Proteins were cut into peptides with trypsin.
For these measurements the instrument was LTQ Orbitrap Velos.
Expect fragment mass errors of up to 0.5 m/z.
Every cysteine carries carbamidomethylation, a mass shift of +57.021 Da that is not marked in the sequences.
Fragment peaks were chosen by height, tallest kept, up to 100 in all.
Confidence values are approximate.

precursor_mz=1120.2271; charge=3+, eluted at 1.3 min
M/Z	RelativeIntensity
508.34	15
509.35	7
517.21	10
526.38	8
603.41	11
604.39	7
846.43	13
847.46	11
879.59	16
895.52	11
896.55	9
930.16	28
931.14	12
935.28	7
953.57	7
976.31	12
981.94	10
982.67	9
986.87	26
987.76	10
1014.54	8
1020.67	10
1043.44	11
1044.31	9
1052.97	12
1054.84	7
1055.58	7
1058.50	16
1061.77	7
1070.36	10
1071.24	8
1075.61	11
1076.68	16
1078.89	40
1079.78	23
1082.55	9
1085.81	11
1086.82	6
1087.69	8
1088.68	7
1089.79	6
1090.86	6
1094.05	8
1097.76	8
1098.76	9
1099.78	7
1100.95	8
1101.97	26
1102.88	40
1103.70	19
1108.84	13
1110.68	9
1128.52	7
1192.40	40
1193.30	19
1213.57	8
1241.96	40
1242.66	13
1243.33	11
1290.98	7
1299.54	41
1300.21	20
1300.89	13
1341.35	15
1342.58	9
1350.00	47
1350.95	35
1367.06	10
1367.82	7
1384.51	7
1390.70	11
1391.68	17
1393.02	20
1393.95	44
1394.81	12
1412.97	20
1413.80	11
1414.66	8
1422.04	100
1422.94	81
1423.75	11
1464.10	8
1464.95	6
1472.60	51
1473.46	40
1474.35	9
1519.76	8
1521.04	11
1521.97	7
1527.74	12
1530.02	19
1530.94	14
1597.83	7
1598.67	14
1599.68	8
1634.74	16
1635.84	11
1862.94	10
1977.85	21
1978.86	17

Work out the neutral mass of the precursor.
Mass (neutral) 3357.659 Da, computed as (m/z − 1.00728) × 3.

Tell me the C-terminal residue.
Residue: lysine (K).

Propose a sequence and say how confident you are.
DANDTGSTDVQVALLTAQINHLQGHFAEHKK 99%

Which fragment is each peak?
517.21: b5; 879.59: y15 2+; 930.16: y16 2+; 953.57: y8; 976.31: b10; 986.87: y17 2+; 1043.44: y18 2+; 1058.50: y29 3+; 1078.89: y19 2+; 1128.52: y20 2+; 1192.40: y21 2+; 1241.96: y22 2+; 1299.54: y23 2+; 1300.89: b25 2+; 1350.00: y24 2+; 1422.04: y26 2+; 1472.60: y27 2+; 1530.02: y28 2+; 1597.83: b30-H2O 2+

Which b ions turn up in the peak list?
b5, b10 and b25.